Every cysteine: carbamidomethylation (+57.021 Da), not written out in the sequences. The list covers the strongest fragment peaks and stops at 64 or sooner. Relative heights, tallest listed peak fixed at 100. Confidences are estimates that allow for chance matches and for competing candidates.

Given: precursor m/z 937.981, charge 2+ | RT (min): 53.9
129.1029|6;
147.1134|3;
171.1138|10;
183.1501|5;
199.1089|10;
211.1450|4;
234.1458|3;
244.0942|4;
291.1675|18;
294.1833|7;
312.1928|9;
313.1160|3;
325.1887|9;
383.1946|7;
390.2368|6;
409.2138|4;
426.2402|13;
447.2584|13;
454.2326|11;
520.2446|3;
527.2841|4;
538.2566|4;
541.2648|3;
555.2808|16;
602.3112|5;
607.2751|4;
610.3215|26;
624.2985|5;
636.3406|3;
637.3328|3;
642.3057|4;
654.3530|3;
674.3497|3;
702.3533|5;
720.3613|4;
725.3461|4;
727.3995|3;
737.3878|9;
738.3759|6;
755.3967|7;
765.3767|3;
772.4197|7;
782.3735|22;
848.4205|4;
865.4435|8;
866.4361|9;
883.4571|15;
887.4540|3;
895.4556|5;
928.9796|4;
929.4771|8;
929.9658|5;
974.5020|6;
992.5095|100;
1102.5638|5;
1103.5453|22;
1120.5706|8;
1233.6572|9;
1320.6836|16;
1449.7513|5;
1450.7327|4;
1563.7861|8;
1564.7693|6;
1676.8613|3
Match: TPLNESLQPLGDYGVGSK [0.99]
Molecular formula: C82H131N21O29 | Calculated mass: 1873.9422 Da | Matched intensity: 88% | Protein's organism: Homo sapiens | Measured neutral mass: 1873.947 Da | Residues the ladder does not order: none
Assignments:
* 129.10 = y1-H2O
* 147.11 = y1
* 171.11 = a2
* 183.15 = PL-CO internal
* 199.11 = b2
* 211.15 = PL internal
* 234.15 = y2
* 244.09 = NE internal
* 291.17 = y3
* 294.18 = b3-H2O
* 312.19 = b3
* 325.19 = PLN internal
* 383.19 = PLGD internal
* 390.24 = y4
* 409.21 = b4-NH3
* 426.24 = b4
* 447.26 = y5
* 454.23 = PLNE internal
* 527.28 = a5
* 538.26 = b5-NH3
* 541.26 = PLNES internal
* 555.28 = b5
* 610.32 = y6
* 624.30 = b6-H2O
* 642.31 = b6
* 654.35 = PLNESL internal
* 725.35 = y7
* 727.40 = a7
* 737.39 = b7-H2O
* 738.38 = b7-NH3
* 755.40 = b7
* 782.37 = y8
* 865.44 = b8-H2O
* 866.44 = b8-NH3
* 883.46 = b8
* 887.45 = y17^2
* 895.46 = y9
* 928.98 = prec-H2O^2
* 929.48 = prec-NH3^2
* 974.50 = y10-H2O
* 992.51 = y10
* 1102.56 = y11-H2O
* 1103.55 = y11-NH3
* 1120.57 = y11
* 1233.66 = y12
* 1320.68 = y13
* 1563.79 = y15
* 1676.86 = y16

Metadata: The sample was sourced from Homo sapiens. The method of fragmentation was HCD.